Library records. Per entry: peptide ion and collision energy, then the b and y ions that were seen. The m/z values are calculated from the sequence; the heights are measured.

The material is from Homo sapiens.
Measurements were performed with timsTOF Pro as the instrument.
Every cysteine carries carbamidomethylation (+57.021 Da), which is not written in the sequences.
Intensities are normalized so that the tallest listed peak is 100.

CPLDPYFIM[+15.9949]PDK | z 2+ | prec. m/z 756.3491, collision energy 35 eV
(766.380,100) [y6]
(486.202,98) [b4]
(359.193,89) [y3]
(371.175,64) [b3]
(1006.470,55) [b8]
(1141.523,52) [y9]
(893.386,44) [b7]
(583.254,42) [b5]
(1026.496,42) [y8]
(1153.506,38) [b9]
(506.228,35) [y4]
(619.312,35) [y5]
(929.444,34) [y7]
(746.318,31) [b6]

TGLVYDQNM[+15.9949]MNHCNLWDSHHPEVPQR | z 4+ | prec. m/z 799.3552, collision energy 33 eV
(807.892,100) [y13^2+]
(371.229,85) [b4]
(725.394,77) [y6]
(400.230,67) [y3]
(431.730,54) [y7^2+]
(862.453,40) [y7]
(777.378,40) [b7]

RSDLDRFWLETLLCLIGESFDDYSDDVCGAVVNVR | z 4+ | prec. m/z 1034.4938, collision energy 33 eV
(874.456,100) [y8]
(714.426,99) [y7]
(645.809,71) [y12^2+]
(437.732,65) [y8^2+]
(388.230,59) [y3]
(487.299,53) [y4]
(293.687,51) [y5^2+]
(1016.538,51) [b16^2+]
(487.266,49) [y9^2+]
(659.831,40) [b10^2+]
(472.251,38) [b4]
(538.767,37) [b8^2+]
(710.354,34) [b11^2+]
(823.438,32) [b13^2+]
(959.996,32) [b15^2+]
(595.309,30) [b9^2+]
(903.454,30) [b14^2+]
(1245.549,27) [y22^2+]
(1423.179,27) [b23^2+]
(445.728,27) [b7^2+]
(1045.049,25) [b17^2+]
(274.187,25) [y2]
(1153.086,24) [b19^2+]
(1088.552,23) [y10]
(766.896,23) [b12^2+]
(1302.091,23) [y23^2+]
(1683.728,22) [y15]
(586.367,22) [y5]
(842.368,22) [y15^2+]
(1453.674,21) [y13]
(1203.579,21) [y11]
(1226.620,21) [b20^2+]
(602.293,20) [y11^2+]
(727.341,20) [y13^2+]
(784.854,19) [y14^2+]
(1052.450,19) [y19^2+]
(1631.256,19) [b27^2+]
(1109.570,18) [b18^2+]
(973.525,18) [y9]
(587.278,15) [b5]
(657.404,14) [y6]
(1358.633,13) [y24^2+]
(959.418,11) [y17^2+]
(1290.611,3) [y12]

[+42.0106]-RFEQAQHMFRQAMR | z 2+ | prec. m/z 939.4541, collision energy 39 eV
(939.465,100) [y7]
(939.443,72) [b7]
(505.255,50) [y4]
(808.425,50) [y6]
(377.197,44) [y3]
(603.289,38) [b4]
(802.384,38) [b6]
(1070.484,18) [b8]